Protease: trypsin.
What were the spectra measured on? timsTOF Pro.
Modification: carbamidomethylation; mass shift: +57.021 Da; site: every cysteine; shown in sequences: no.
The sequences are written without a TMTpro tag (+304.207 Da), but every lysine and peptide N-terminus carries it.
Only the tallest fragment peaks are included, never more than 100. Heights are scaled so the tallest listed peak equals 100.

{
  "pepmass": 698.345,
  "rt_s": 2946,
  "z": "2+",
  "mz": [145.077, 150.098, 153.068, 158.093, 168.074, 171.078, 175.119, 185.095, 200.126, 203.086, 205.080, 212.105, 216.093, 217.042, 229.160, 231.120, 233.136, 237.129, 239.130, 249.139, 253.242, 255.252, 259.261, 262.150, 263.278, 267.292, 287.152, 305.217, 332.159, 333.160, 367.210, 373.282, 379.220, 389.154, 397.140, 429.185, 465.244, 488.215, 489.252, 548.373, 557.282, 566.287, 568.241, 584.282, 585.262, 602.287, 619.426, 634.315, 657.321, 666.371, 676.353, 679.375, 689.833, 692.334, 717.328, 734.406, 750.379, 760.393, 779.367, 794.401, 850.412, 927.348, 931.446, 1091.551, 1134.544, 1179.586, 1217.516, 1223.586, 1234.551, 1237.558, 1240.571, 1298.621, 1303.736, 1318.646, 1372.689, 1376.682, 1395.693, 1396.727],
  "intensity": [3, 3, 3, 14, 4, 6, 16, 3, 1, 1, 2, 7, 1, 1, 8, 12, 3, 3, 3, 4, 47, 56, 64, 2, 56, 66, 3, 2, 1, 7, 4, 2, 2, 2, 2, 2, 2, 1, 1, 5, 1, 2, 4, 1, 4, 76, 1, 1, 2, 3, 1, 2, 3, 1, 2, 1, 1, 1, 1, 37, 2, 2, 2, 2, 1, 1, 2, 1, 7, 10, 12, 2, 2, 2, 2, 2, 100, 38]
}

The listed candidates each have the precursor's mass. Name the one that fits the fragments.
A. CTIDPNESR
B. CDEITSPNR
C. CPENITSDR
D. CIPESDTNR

A, CTIDPNESR.

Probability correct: 99%
Peak assignments:
| m/z | ion |
|---|---|
| 158.093 | y_1-NH3 |
| 175.119 | y_1 |
| 262.150 | y_2 |
| 465.244 | b_1 |
| 566.287 | b_2 |
| 584.282 | y_5-H2O |
| 585.262 | y_5-NH3 |
| 602.287 | y_5 |
| 679.375 | b_3 |
| 689.833 | parent-NH3++ |
| 794.401 | b_4 |
| 931.446 | y_8 |
| 1134.544 | b_7 |